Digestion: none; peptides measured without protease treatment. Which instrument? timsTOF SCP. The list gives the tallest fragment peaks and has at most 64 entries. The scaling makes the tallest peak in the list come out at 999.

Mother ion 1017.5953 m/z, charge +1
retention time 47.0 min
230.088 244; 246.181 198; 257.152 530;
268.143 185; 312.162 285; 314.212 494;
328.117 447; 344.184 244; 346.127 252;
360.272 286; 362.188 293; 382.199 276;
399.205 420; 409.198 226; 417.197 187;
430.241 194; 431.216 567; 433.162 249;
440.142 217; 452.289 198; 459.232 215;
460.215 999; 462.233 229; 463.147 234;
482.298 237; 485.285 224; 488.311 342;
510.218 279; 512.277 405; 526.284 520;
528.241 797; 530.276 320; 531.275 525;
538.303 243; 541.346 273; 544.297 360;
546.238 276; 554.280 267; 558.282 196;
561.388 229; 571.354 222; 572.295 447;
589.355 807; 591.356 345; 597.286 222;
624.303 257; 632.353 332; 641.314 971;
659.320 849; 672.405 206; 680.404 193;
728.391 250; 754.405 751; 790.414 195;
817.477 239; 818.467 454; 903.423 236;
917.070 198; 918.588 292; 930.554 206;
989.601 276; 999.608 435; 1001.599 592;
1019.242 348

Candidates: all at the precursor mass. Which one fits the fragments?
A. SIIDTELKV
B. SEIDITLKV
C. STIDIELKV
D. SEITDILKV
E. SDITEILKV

Option A. b and y ions that find a matching peak: 8 for A, 4 for B, 6 for C, 5 for D and 5 for E.

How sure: firm, 99%
Peaks accounted for:
246.181 y2
314.212 b3
328.117 internal DTE-H2O
344.184 internal TEL
346.127 internal DTE
488.311 y4
512.277 b5-H2O
530.276 b5
571.354 y5-H2O
589.355 y5
641.314 b6-H2O
659.320 b6
754.405 b7-H2O
817.477 y7
930.554 y8
999.608 precursor-H2O